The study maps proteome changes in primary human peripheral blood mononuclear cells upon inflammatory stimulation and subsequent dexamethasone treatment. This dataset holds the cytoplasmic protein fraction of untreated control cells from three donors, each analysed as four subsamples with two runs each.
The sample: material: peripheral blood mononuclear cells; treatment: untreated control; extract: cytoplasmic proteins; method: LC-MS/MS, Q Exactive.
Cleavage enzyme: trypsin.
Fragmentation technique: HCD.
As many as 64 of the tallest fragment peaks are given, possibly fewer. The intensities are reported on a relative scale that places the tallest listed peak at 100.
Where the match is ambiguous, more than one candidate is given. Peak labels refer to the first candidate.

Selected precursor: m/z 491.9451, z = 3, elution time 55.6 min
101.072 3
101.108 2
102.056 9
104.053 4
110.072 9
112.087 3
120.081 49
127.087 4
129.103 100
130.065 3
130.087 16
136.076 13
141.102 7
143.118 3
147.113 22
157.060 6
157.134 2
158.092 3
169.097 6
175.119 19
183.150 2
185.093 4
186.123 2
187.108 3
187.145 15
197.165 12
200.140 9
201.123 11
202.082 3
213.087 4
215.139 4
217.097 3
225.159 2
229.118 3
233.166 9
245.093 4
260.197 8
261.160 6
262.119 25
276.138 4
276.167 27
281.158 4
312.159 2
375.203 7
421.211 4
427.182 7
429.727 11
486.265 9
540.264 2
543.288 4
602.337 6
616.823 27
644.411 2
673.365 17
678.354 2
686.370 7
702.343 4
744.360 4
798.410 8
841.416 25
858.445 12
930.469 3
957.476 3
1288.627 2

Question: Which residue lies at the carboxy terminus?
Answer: R = arginine.

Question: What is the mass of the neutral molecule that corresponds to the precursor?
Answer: 1472.813 Da = 3 × (m/z − 1.00728).

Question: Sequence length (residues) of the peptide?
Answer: The peptide is 12 residues long.

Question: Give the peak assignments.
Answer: 175.119 [y1 +R], 276.167 [y2 +T], 281.158 [y4++ +RE], 858.445 [y7 +PAE], 429.727 [y7++], 486.265 [y8++ +I], 543.288 [y9++ +N], 616.823 [y10++ +F], 673.365 [y11++ +L], 158.092 [y1-NH3], 744.360 [y6-NH3], 841.416 [y7-NH3], 421.211 [y7-NH3++], 225.159 [b2-NH3], 186.123 [b3-H2O++], 101.108 [a1], 375.203 [internal LFN], 102.056 [immonium E], 112.087 [immonium R-NH3], 120.081 [immonium F]

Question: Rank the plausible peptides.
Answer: KLFNIPAERETR
Reliability: confident, 99%

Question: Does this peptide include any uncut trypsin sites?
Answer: It contains 2, located after K1 and R9.